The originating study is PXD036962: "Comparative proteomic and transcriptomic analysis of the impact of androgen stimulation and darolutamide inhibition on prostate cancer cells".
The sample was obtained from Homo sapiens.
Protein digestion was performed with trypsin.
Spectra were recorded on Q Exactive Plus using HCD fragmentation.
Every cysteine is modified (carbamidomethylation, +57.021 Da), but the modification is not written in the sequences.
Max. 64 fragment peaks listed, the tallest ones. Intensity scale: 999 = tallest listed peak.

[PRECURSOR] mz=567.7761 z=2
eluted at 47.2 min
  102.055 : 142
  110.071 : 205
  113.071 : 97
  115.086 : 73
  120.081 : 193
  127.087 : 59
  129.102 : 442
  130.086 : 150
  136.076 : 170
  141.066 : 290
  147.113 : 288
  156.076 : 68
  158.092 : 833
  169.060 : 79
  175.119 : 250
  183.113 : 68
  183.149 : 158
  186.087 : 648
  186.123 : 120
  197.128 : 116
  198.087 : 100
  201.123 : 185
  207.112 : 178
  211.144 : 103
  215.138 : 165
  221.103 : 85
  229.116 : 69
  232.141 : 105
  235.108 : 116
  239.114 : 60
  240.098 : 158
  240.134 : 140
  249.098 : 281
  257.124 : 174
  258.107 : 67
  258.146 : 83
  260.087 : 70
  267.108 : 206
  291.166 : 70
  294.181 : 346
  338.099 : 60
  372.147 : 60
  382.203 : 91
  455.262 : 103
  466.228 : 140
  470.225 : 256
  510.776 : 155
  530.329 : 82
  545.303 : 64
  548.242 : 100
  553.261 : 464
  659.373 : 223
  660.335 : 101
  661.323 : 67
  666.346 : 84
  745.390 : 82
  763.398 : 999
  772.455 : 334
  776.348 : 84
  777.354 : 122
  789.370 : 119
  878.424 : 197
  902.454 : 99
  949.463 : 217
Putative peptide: NAADPISGDFK, 99%
Mods: none
Formula: C49H75N13O18
Mass error: +2.1 ppm
Explained intensity: 59%
Cleavages seen: 8 of 10
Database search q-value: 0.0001
Protein: Proliferation marker protein Ki-67 (MKI67, P46013)
Location: 194-204
Protein's organism: Homo sapiens
Measured neutral mass: 1133.538 Da
Order not fixed by the main ion series: N1-A2, G8-D9
Assigned peaks:
  102.055 : 142 n/a
  110.071 : 205 n/a
  113.071 : 97 n/a
  115.086 : 73 n/a
  120.081 : 193 Imm-F
  127.087 : 59 n/a
  129.102 : 442 y1-H2O
  130.086 : 150 y1-NH3
  136.076 : 170 n/a
  141.066 : 290 n/a
  147.113 : 288 y1
  156.076 : 68 n/a
  158.092 : 833 a2
  169.060 : 79 b2-NH3
  175.119 : 250 n/a
  183.113 : 68 internal IS-H2O
  183.149 : 158 internal PI-CO
  186.087 : 648 b2
  186.123 : 120 n/a
  197.128 : 116 n/a
  198.087 : 100 n/a
  201.123 : 185 internal IS
  207.112 : 178 n/a
  211.144 : 103 internal PI
  215.138 : 165 n/a
  221.103 : 85 n/a
  229.116 : 69 n/a
  232.141 : 105 n/a
  235.108 : 116 n/a
  239.114 : 60 b3-H2O
  240.098 : 158 b3-NH3
  240.134 : 140 internal ISG-H2O
  249.098 : 281 n/a
  257.124 : 174 b3
  258.107 : 67 internal AAD
  258.146 : 83 internal ISG
  260.087 : 70 internal SGD
  267.108 : 206 n/a
  291.166 : 70 n/a
  294.181 : 346 y2
  338.099 : 60 n/a
  372.147 : 60 b4
  382.203 : 91 y7^2
  455.262 : 103 n/a
  466.228 : 140 y4
  470.225 : 256 internal PISGD
  510.776 : 155 n/a
  530.329 : 82 n/a
  545.303 : 64 n/a
  548.242 : 100 n/a
  553.261 : 464 y5
  659.373 : 223 n/a
  660.335 : 101 n/a
  661.323 : 67 n/a
  666.346 : 84 y6
  745.390 : 82 y7-H2O
  763.398 : 999 y7
  772.455 : 334 n/a
  776.348 : 84 n/a
  777.354 : 122 n/a
  789.370 : 119 n/a
  878.424 : 197 y8
  902.454 : 99 n/a
  949.463 : 217 y9